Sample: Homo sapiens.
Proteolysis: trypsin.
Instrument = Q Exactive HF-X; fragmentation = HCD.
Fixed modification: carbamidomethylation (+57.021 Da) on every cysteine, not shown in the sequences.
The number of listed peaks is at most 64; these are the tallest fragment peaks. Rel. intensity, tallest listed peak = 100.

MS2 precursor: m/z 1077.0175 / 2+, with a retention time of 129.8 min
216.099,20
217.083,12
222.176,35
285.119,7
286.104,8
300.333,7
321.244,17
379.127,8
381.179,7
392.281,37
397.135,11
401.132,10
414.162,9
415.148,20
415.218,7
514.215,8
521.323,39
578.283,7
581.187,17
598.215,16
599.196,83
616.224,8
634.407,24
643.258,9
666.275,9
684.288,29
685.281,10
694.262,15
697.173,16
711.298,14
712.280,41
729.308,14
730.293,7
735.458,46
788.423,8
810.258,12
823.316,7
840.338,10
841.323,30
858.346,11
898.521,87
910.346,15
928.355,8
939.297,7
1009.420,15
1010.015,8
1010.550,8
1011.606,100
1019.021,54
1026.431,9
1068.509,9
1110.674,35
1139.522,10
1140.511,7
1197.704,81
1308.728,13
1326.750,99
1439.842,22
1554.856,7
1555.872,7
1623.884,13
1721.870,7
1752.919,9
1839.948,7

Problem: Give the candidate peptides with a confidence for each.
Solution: QSSES(ph)DIESVIYTIEAVAK(+4) [near certain]

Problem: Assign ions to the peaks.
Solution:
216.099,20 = b2
217.083,12 = SE internal
222.176,35 = y2
285.119,7 = b3-H2O
286.104,8 = b3-NH3
300.333,7 = ?
321.244,17 = y3
379.127,8 = ?
381.179,7 = ?
392.281,37 = y4
397.135,11 = ?
401.132,10 = ?
414.162,9 = b4-H2O
415.148,20 = b4-NH3
415.218,7 = TIEA internal
514.215,8 = ?
521.323,39 = y5
578.283,7 = ?
581.187,17 = ?
598.215,16 = ?
599.196,83 = ?
616.224,8 = b6-H3PO4
634.407,24 = y6
643.258,9 = ?
666.275,9 = ?
684.288,29 = ?
685.281,10 = ?
694.262,15 = ?
697.173,16 = b6-NH3
711.298,14 = ?
712.280,41 = ?
729.308,14 = b7-H3PO4
730.293,7 = ?
735.458,46 = y7
788.423,8 = ?
810.258,12 = b7-NH3
823.316,7 = ?
840.338,10 = ?
841.323,30 = ?
858.346,11 = b8-H3PO4
898.521,87 = y8
910.346,15 = ?
928.355,8 = ?
939.297,7 = b8-NH3
1009.420,15 = ?
1010.015,8 = ?
1010.550,8 = ?
1011.606,100 = y9
1019.021,54 = ?
1026.431,9 = ?
1068.509,9 = precursor-NH3++
1110.674,35 = y10
1139.522,10 = ?
1140.511,7 = ?
1197.704,81 = y11
1308.728,13 = y12-H2O
1326.750,99 = y12
1439.842,22 = y13
1554.856,7 = y14
1555.872,7 = y14 M+1
1623.884,13 = y15-H3PO4
1721.870,7 = y15
1752.919,9 = y16-H3PO4
1839.948,7 = y17-H3PO4